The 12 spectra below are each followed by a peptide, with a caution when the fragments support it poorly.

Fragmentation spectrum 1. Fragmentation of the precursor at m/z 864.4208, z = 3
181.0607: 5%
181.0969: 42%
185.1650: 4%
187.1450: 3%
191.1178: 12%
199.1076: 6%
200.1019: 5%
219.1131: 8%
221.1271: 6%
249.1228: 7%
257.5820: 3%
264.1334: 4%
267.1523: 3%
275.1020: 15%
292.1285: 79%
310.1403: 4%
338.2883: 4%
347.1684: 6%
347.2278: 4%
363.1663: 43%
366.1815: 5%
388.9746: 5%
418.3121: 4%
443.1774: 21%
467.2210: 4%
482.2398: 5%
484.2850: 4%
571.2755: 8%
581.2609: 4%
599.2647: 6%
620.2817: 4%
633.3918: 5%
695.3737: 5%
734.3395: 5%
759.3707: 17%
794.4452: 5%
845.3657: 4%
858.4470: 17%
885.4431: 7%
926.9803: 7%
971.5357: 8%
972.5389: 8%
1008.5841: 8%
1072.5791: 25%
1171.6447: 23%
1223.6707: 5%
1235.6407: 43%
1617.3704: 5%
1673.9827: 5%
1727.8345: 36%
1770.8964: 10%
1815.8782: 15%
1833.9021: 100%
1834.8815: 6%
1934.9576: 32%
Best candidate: YQAFFTPTEDGVYTIVM(+15.99)QHTVK
ID confidence: 0.99
Modified residues: oxidation on M17 | Formula: C119H175N27O36S | Observed mass: 2590.241 Da | Order taken from the database: Y1-Q2, P7-V12, V16-Q18, T20-K22
Assigned peaks: 1833.90 = y16; 292.13 = b2; 1235.64 = y10; 363.17 = b3; 181.10 = int. TP-H2O; 1934.96 = y17; 1072.58 = y9; 1171.64 = y10-CH4SO; 443.18 = int. PTED; 858.45 = y7; 275.10 = b2-NH3; 191.12 = int. AF-CO; 219.11 = int. AF; 972.54 = y8 iso1; 1008.58 = y9-CH4SO; 971.54 = y8; 249.12 = int. FT; 599.26 = int. PTEDGV; 221.13 = int. FT-CO; 199.11 = int. TP; 347.17 = int. QAF; 366.18 = int. AFF; 794.45 = y7-CH4SO; 200.10 = int. QA; 347.23 = y3; 484.29 = y4; 264.13 = a2

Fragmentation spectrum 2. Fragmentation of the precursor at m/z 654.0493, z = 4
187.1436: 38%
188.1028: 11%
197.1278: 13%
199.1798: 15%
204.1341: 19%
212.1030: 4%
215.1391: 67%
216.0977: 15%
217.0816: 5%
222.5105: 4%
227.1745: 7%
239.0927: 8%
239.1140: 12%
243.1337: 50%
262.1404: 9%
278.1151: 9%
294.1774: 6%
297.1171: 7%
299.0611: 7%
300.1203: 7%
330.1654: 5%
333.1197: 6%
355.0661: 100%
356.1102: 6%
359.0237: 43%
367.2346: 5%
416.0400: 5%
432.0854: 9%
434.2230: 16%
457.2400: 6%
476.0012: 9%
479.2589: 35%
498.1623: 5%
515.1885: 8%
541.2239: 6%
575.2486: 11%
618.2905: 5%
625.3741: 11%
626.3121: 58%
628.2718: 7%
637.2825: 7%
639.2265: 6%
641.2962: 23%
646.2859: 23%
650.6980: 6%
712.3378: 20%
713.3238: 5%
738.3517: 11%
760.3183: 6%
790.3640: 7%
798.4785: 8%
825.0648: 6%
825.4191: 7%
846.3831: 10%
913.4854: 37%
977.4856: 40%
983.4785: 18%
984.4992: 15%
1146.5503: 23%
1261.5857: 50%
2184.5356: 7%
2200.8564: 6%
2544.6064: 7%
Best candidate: IEGAGM(+15.99)AFESETIDYGTIAHNADGK
ID confidence: 0.99
Modified residues: oxidation on M6 | Formula: C111H169N29O42S | Protein match: DUF1573 domain-containing protein (Fjoh_1722, A5FJ62) | Species: Flavobacterium johnsoniae | Observed mass: 2612.168 Da | Order taken from the database: I1-E2, G3-M6, F8-E11, T12-I13, G16-T17, H20-D23, G24-K25
Assigned peaks: 215.14 = a2; 243.13 = b2; 1261.59 = y12; 1146.55 = y11; 641.30 = y6; 646.29 = b7; 712.34 = y7; 204.13 = y2; 983.48 = y10; 738.35 = y14^2; 575.25 = b6; 825.42 = y8; 628.27 = b7-H2O; 333.12 = int. GAGM(+15.99); 330.17 = int. TID; 618.29 = a7

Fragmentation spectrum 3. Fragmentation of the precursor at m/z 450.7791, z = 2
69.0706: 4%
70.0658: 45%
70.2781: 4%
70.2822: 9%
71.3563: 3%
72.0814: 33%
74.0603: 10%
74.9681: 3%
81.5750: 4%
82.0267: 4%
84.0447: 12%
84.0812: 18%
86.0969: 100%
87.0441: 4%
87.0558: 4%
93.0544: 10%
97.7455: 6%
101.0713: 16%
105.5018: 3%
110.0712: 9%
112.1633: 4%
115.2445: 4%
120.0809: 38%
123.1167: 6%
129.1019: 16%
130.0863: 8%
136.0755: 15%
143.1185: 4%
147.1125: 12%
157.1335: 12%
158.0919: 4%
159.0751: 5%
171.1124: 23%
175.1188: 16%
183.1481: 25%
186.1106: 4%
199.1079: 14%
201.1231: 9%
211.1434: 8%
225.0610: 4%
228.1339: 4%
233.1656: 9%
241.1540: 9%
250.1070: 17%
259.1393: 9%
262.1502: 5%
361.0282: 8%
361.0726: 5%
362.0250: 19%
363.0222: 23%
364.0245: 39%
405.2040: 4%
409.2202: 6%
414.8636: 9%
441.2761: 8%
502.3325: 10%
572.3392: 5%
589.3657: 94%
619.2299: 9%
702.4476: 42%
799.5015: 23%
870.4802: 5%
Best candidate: TPISILTR
ID confidence: 0.99
Modified residues: none | Formula: C40H73N11O12 | Observed mass: 899.544 Da | Order taken from the database: I5-T7
Assigned peaks: 86.10 = immonium L/I; 589.37 = y5; 70.07 = immonium P; 702.45 = y6; 183.15 = int. PI-CO; 799.50 = y7; 171.11 = a2; 175.12 = y1; 199.11 = b2; 502.33 = y4; 74.06 = a1; 201.12 = int. IS; 259.14 = y2-NH3; 211.14 = int. PI; 572.34 = y5-NH3; 158.09 = y1-NH3

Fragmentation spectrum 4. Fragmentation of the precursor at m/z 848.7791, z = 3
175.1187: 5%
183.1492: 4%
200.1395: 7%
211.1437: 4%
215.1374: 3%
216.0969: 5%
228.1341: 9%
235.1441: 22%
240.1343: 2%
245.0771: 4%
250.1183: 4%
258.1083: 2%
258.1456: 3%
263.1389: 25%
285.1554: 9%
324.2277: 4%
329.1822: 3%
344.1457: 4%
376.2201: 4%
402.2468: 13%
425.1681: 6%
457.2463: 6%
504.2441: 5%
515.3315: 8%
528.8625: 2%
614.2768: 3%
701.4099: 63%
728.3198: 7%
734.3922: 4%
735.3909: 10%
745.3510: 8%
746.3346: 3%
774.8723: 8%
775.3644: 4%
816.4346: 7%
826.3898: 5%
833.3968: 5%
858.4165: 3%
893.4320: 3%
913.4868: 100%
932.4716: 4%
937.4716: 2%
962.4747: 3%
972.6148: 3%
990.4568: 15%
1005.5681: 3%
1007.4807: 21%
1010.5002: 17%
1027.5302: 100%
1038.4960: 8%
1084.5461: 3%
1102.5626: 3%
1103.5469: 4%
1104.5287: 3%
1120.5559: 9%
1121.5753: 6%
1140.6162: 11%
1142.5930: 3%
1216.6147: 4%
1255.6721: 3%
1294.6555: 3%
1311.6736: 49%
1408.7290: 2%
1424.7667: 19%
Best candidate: YVINTSTNNIIGNINPDWIGGIR
ID confidence: 0.99
Modified residues: none | Formula: C113H178N32O35 | Protein match: SusC-like TonB-dependent receptor (Fjoh_0403, A5FMY7) | Species: Flavobacterium johnsoniae | Observed mass: 2543.315 Da | Order taken from the database: Y1-V2, N4-N8, G12-N13, G20-I22
Assigned peaks: 913.49 = y8; 1027.53 = y9; 701.41 = y6; 1311.67 = y12; 263.14 = b2; 235.14 = a2; 1007.48 = b9; 1424.77 = y13; 1010.50 = y9-NH3; 990.46 = b9-NH3; 402.25 = y4; 1140.62 = y10; 1120.56 = b10; 285.16 = int. IGN; 228.13 = int. IN; 515.33 = y5; 200.14 = int. IN-CO; 816.43 = y7; 457.25 = y8^2; 216.10 = int. NT; 175.12 = y1; 1103.55 = b10-NH3; 1216.61 = b11-NH3; 376.22 = b3; 893.43 = b8; 1294.66 = y12-NH3; 1102.56 = b10-H2O; 329.18 = int. INT

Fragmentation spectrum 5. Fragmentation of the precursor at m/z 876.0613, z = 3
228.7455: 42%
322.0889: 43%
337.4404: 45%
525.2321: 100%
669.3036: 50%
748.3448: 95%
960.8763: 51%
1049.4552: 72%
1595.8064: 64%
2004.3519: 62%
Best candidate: NMQGGFIWDWVDQGFQGIDEAGR
ID confidence: 0.60
Observed mass: 2625.162 Da
Assigned peaks: 748.34 = b7; 1049.46 = b9

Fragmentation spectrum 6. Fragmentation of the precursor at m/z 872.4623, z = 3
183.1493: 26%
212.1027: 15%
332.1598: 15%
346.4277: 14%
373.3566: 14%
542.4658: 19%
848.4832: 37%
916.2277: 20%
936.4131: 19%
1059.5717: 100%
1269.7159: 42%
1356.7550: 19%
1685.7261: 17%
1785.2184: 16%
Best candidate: VSYVDSNGNPLISPLPNPYTNIIK
ID confidence: 0.60
Observed mass: 2614.365 Da
Assigned peaks: 1059.57 = y9; 1269.72 = y11; 848.48 = y7; 1356.76 = y12; 936.41 = b9; 212.10 = int. NP; 332.16 = b3-H2O

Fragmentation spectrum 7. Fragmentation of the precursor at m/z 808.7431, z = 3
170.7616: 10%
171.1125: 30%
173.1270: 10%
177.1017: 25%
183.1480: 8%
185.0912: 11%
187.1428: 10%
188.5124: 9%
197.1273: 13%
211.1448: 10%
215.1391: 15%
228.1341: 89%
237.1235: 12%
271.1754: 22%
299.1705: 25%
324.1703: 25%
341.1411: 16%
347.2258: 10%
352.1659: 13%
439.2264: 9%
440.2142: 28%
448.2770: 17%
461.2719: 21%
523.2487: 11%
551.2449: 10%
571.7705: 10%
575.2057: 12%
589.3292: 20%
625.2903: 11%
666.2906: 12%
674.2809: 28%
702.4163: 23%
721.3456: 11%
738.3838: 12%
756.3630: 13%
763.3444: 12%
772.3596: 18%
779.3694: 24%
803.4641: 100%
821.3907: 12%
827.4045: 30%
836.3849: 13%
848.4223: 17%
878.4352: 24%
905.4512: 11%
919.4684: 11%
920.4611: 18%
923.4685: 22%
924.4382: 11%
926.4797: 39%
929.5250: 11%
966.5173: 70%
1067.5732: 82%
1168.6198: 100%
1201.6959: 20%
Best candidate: AVGAPENVANFWTTYTLQNTVK
ID confidence: 0.99
Modified residues: none | Formula: C110H166N28O34 | Protein match: Iron complex outermembrane recepter protein (SAMN05444388_10524, A0A1M5NJI6) | Species: Flavobacterium johnsoniae | Observed mass: 2423.207 Da | Order taken from the database: A1-V2, P5-V8, A9-N10, F11-W12, T20-K22
Assigned peaks: 803.46 = y7; 1168.62 = y10; 228.13 = b3; 1067.57 = y9; 966.52 = y8; 171.11 = b2; 440.21 = int. PENV; 299.17 = b4; 702.42 = y6; 923.47 = b10; 271.18 = a4; 461.27 = y4; 589.33 = y5; 215.14 = int. TL; 197.13 = int. TL-H2O; 738.38 = b8; 625.29 = int. PENVAN; 905.45 = b10-H2O; 721.35 = b8-NH3; 347.23 = y3; 187.14 = int. TL-CO

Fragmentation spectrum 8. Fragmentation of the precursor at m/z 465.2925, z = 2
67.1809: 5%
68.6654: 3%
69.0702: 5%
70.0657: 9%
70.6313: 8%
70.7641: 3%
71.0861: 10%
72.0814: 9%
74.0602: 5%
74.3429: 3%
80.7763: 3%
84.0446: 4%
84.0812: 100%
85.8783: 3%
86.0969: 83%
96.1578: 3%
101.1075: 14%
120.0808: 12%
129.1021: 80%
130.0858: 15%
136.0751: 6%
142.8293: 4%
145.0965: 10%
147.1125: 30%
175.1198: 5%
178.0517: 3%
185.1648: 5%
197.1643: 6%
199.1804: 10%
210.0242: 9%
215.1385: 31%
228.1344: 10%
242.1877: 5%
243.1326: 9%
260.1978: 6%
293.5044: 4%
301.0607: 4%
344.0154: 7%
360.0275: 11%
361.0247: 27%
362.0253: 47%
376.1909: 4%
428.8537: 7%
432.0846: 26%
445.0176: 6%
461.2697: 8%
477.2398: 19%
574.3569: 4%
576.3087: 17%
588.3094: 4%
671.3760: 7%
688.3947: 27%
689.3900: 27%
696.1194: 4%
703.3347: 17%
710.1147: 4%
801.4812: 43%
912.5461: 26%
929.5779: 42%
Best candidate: KLNINSLK
ID confidence: 0.99
Modified residues: none | Formula: C41H76N12O12 | Observed mass: 928.570 Da | Order taken from the database: N5-S6
Assigned peaks: 84.08 = immonium K-NH3; 86.10 = immonium L/I; 129.10 = y1-H2O; 801.48 = y7; 929.58 = precursor; 147.11 = y1; 688.39 = y6; 130.09 = y1-NH3; 101.11 = a1; 461.27 = y4; 671.38 = y6-NH3; 260.20 = y2; 242.19 = b2; 574.36 = y5

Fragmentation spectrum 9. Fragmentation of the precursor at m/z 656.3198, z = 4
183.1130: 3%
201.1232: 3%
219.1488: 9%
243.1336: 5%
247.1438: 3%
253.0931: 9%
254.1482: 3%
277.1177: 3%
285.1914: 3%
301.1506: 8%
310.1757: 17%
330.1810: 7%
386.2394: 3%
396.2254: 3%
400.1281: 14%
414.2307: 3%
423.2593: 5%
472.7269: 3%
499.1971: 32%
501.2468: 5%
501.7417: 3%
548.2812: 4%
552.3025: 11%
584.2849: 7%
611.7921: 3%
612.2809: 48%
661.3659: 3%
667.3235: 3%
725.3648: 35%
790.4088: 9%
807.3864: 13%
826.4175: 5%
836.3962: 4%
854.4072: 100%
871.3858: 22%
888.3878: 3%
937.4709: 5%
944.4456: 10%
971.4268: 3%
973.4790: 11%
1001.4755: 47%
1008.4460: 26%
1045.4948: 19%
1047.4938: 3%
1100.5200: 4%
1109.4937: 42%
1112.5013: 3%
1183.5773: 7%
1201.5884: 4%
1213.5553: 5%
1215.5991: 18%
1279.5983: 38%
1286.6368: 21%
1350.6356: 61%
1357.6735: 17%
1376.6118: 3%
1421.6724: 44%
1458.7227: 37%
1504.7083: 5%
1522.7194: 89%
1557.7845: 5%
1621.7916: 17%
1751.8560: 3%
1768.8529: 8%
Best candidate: DHM(+15.99)VLLEFVTAAGITHGM(+15.99)DELYK
ID confidence: 0.98
Modified residues: oxidation on M3 and oxidation on M18 | Formula: C116H180N28O37S2 | Protein match: Green fluorescent protein (GFP, P42212) | Species: Aequorea victoria | Observed mass: 2621.250 Da | Order taken from the database: D1-H2, G17-M18, Y22-K23
Assigned peaks: 854.41 = b7; 1522.72 = y14; 1350.64 = y12; 612.28 = b5; 1001.48 = b8; 1421.67 = y13; 1109.49 = y9; 1279.60 = y11; 1458.72 = y14-CH4SO; 725.36 = b6; 499.20 = b4; 1008.45 = y8; 871.39 = y7; 1286.64 = y12-CH4SO; 1045.49 = y9-CH4SO; 1215.60 = y11-CH4SO; 1357.67 = y13-CH4SO; 1621.79 = y15; 310.18 = y2; 400.13 = b3; 807.39 = y7-CH4SO; 973.48 = a8; 552.30 = y4; 944.45 = y8-CH4SO; 790.41 = b7-CH4SO; 219.15 = int. FV-CO; 253.09 = b2; 301.15 = int. TAAG; 1768.85 = y16; 584.28 = a5; 1183.58 = b10-H2O; 826.42 = a7; 501.25 = b8^2; 1557.78 = y15-CH4SO; 937.47 = b8-CH4SO; 1504.71 = y14-H2O; 423.26 = y3; 243.13 = int. LE; 1201.59 = b10; 836.40 = b7-H2O; 548.28 = b5-CH4SO; 183.11 = int. VT-H2O; 247.14 = int. FV; 661.37 = b6-CH4SO; 667.32 = y5; 201.12 = int. VT; 277.12 = int. EF; 611.79 = y10^2

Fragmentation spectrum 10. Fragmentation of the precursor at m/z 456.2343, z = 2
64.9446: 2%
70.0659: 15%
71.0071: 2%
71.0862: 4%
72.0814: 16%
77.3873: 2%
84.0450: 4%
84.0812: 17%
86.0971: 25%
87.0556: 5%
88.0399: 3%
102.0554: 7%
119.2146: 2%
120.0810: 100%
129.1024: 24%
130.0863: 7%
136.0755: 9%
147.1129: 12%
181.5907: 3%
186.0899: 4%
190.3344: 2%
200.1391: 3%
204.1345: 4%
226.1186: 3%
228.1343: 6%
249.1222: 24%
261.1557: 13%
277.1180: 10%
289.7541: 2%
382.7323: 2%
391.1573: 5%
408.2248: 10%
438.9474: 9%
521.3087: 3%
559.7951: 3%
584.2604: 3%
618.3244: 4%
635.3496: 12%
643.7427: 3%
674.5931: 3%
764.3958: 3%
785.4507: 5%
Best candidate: FENLFNK
ID confidence: 0.99
Modified residues: none | Formula: C43H62N10O12 | Protein match: Uncharacterized protein (Fjoh_1125, A5FKW7) | Species: Flavobacterium johnsoniae | Observed mass: 910.454 Da | Order taken from the database: none
Assigned peaks: 120.08 = immonium F; 86.10 = immonium L/I; 249.12 = a2; 129.10 = y1-H2O; 84.08 = immonium K-NH3; 261.16 = y2; 635.35 = y5; 147.11 = y1; 277.12 = b2; 408.22 = y3; 130.09 = y1-NH3; 102.06 = immonium E; 228.13 = int. NL; 391.16 = b3; 87.06 = immonium N; 618.32 = y5-NH3; 84.05 = immonium E-H2O; 521.31 = y4; 200.14 = int. NL-CO; 764.40 = y6

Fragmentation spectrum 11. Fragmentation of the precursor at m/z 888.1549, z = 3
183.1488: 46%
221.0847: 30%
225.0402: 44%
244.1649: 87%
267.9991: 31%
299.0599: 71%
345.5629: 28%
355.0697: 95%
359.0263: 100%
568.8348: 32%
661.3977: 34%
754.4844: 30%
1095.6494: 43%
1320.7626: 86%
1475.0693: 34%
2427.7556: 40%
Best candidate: YGISDSPLGPLEIPQNNIVIQGIPK
ID confidence: 0.60
Observed mass: 2661.443 Da
Assigned peaks: 244.16 = y2; 1320.76 = y12; 1095.65 = y10; 754.48 = y7

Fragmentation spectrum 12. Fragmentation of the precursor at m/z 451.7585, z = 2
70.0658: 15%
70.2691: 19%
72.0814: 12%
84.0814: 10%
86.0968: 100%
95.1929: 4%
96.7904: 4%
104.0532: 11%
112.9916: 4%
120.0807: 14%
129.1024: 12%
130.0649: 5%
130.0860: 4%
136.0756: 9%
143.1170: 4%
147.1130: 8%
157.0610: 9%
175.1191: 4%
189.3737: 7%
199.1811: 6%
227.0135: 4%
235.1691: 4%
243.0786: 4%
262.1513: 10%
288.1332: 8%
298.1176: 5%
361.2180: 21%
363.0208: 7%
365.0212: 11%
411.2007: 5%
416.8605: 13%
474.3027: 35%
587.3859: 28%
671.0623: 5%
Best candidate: EWLLVSR
ID confidence: 0.99
Modified residues: none | Formula: C42H67N11O11 | Observed mass: 901.502 Da | Order taken from the database: E1-W2
Assigned peaks: 86.10 = immonium L/I; 474.30 = y4; 587.39 = y5; 361.22 = y3; 72.08 = immonium V; 262.15 = y2; 288.13 = a2; 411.20 = b3-H2O; 298.12 = b2-H2O; 175.12 = y1

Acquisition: The analysed material came from Flavobacterium johnsoniae. Proteins were subjected to digestion with trypsin. The instrument in this experiment was Q Exactive Plus. Note that fragments of known charge are reported as if singly charged.